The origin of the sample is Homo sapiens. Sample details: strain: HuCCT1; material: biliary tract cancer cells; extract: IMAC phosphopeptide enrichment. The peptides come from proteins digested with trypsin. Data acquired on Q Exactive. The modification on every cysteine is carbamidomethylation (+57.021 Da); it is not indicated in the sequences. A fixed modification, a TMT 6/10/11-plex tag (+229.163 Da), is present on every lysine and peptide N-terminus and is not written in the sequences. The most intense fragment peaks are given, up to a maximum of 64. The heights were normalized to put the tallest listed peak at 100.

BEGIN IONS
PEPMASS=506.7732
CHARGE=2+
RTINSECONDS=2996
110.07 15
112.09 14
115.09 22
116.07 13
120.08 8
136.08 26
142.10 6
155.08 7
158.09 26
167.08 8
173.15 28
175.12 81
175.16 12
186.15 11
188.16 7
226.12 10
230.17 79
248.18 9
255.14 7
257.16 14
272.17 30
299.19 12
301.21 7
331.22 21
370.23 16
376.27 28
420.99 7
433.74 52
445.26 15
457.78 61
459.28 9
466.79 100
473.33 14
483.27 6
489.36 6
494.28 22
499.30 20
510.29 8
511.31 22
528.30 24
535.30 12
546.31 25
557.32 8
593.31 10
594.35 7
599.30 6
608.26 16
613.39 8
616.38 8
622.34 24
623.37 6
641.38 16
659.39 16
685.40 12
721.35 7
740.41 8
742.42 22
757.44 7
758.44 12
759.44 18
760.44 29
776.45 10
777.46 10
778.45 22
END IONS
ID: S(ph)AASLVR
Confidence in the match: 0.95
Alternatives: none
Modifications: phosphorylation on S1
Formula: C37[13C]4H75N11[15N]O15P
Theoretical neutral mass: 1011.5317 Da
Precursor error: +0.1 ppm
Intensity explained: 30%
Bond coverage: 2 of 6
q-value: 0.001
Source protein: Zinc finger protein 185 (ZNF185, O15231)
Residues: 114-120
Order taken from the database: A2-V6
Identified fragments:
- y1 +R, 175.12
- y6, 616.38
- y1-NH3, 158.09
- y2-NH3, 257.16
- b2-H3PO4, 370.23
- b4-H3PO4, 528.30
- b4-H2O, 608.26
- b5-H3PO4, 641.38
- b5-H2O, 721.35
- precursor-H3PO4++, 457.78
- R-NH3 immonium, 112.09
- tag ion, 230.17